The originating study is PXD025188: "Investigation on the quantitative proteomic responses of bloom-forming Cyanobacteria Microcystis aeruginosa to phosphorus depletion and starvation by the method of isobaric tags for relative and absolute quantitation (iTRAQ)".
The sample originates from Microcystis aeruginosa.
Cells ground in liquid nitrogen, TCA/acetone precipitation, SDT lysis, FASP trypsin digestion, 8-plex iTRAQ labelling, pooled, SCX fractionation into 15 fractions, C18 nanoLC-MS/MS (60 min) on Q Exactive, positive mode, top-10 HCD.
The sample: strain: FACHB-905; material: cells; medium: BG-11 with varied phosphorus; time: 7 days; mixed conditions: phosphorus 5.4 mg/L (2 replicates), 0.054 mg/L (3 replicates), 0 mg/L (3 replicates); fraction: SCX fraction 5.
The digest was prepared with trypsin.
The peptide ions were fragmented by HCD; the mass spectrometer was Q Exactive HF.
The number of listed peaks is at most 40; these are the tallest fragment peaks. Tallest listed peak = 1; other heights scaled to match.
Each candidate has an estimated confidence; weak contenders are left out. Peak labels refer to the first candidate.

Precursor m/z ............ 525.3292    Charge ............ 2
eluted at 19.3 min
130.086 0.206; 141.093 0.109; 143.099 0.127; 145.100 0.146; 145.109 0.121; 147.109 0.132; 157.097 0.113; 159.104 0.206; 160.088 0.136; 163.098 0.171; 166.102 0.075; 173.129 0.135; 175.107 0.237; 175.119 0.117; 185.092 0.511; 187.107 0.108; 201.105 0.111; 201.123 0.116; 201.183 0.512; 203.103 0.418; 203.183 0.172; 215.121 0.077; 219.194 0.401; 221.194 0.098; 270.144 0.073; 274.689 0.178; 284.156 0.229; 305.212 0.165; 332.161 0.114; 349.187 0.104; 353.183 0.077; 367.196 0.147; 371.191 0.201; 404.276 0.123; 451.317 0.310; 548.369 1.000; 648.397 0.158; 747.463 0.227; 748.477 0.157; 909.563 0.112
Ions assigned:
ion	m/z
y1	451.317
y2	548.369
y4	748.477
b2	203.103
b2-H2O	185.092
b3-H2O	284.156
b4-H2O	371.191
a2	175.107
cleaved tag	305.212
Putative IDs:
1. TTVSLPK[+304.2054] (0.98)
PTMs: an iTRAQ 8-plex tag on K7; Chemical formula: C40[13C]7H84N11[15N]O14; Theoretical neutral mass: 1048.6435 Da; Precursor mass error: +0.3 ppm; Intensity explained: 41%; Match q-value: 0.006; Measured neutral mass: 1048.644 Da